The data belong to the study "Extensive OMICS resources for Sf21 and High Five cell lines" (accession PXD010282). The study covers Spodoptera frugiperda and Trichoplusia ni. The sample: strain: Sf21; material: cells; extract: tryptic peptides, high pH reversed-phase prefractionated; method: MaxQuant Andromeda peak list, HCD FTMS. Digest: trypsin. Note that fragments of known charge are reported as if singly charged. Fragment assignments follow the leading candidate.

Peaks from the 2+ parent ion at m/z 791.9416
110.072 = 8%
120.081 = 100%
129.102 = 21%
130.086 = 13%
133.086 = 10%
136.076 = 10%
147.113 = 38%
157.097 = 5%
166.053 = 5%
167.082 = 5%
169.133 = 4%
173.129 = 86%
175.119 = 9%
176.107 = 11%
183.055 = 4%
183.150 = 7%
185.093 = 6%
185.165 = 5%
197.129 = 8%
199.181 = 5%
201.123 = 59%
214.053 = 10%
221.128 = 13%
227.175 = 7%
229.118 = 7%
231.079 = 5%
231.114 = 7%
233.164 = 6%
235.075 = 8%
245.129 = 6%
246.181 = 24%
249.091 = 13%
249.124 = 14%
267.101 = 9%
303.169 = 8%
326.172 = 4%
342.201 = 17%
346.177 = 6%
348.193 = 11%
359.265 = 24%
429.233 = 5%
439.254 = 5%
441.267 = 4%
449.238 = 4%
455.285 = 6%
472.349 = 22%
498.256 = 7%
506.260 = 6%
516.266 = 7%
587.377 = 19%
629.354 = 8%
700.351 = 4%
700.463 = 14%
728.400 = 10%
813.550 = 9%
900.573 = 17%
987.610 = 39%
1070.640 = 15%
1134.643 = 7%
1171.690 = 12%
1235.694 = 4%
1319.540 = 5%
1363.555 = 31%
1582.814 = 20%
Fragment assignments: 147.113 y1 +K | 246.181 y2 +V | 359.265 y3 +L | 472.349 y4 +I | 587.377 y5 +D | 700.463 y6 +I | 813.550 y7 +L | 900.573 y8 +S | 987.610 y9 +S | 1134.643 y10 +M(+15.99) | 1235.694 y11 +T | 201.123 b2 +SL | 348.193 b3 +F | 449.238 b4 +T | 129.102 y1-H2O | 130.086 y1-NH3 | 1070.640 y10-CH4SO | 1171.690 y11-CH4SO | 173.129 a2 | 199.181 int(LI-CO) | 221.128 int(FT-CO) | 227.175 int(LI) | 229.118 int(ID) | 231.079 int(TM(+15.99)-H2O) | 231.114 int(FT-H2O) | 235.075 int(M(+15.99)S) | 249.091 int(TM(+15.99)) | 249.124 int(FT) | 342.201 int(LID) | 429.233 int(SLID) | 441.267 int(DILV) | 455.285 int(LIDI) | 120.081 F immonium
Proposed sequence: SLFTM(+15.99)SSLIDILVK - 99%
Chemical formula: C72H123N15O22S
Mass error: -0.1 ppm
Matched intensity: 72%
Backbone bonds with an ion: 12 of 13
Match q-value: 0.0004
Observed mass: 1581.869 Da